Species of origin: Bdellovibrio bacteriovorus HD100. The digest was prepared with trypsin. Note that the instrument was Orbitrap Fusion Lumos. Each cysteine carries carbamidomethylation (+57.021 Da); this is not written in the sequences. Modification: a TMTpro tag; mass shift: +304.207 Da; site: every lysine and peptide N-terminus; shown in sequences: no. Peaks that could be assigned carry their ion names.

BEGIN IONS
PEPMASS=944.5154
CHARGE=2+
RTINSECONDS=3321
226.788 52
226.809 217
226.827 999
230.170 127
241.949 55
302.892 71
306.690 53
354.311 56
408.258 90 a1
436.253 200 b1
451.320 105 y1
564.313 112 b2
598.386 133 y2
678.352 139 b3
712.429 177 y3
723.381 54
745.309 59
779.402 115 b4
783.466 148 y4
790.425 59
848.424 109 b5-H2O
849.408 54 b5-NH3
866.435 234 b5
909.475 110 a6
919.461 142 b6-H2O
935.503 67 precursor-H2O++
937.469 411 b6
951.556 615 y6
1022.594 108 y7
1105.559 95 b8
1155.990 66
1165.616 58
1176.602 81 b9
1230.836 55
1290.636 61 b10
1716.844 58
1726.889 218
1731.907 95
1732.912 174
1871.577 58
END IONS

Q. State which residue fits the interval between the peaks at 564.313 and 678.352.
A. With a residue mass of 114.043, asparagine (N) matches the gap of 114.039.

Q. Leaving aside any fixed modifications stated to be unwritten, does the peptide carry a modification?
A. No modification to report.

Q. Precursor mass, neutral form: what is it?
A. Multiplying (m/z − 1.00728) by 2 gives a neutral mass of 1887.016 Da.

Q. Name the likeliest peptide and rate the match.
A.
  MQNTSAPAANFK - 99%